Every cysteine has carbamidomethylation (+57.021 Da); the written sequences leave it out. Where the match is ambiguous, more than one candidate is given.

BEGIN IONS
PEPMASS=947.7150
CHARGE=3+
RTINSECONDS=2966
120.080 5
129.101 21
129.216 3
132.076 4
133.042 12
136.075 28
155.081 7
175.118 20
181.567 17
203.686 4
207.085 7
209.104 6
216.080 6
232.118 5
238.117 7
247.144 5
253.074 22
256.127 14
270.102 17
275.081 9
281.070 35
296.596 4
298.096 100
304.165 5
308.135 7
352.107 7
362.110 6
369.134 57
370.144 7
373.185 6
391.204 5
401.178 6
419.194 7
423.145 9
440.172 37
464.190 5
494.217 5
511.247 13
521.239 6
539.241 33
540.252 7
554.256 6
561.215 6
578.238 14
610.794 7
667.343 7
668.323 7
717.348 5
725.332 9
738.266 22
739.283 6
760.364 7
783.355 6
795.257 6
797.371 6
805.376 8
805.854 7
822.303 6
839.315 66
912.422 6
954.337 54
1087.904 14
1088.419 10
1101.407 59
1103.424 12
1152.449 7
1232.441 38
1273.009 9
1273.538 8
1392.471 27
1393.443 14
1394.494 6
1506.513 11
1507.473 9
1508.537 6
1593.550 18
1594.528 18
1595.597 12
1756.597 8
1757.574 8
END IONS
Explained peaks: immonium F (120.080), a1 (133.042), immonium Y (136.075), internal PG (155.081), y1 (175.118), internal HA (209.104), internal PGT-H2O (238.117), internal PGT (256.127), a2 (270.102), internal NC (275.081), b2 (298.096), y2 (304.165), internal SNC (362.110), b3 (369.134), internal PGTY (419.194), b4 (440.172), y3 (464.190), a5 (511.247), b5-H2O (521.239), b5 (539.241), y4-NH3 (561.215), y4 (578.238), b6 (667.343), b12++ (668.323), b13++ (725.332), y5 (738.266), y6-NH3 (822.303), y6 (839.315), y7 (954.337), y17++ (1087.904), y8 (1101.407), y9 (1232.441), y10 (1392.471), y11 (1506.513), y12 (1593.550), y13 (1756.597)
Matches:
  CHAAVKPGTYYSNCMFDTCNCER, probability 99%
Monoisotopic mass: 2840.1233 Da
Mass error: -0.1 ppm
Cleavages seen: 18 of 22
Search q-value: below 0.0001
Protein: Mucin-5AC (MUC5AC, P98088)
Organism: Homo sapiens
Residues whose order the peaks leave open: C1-H2, P7-Y10

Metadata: In terms of species, the sample is from Homo sapiens. Cleavage enzyme: trypsin. MS2 spectra: HCD, acquired on Orbitrap Eclipse.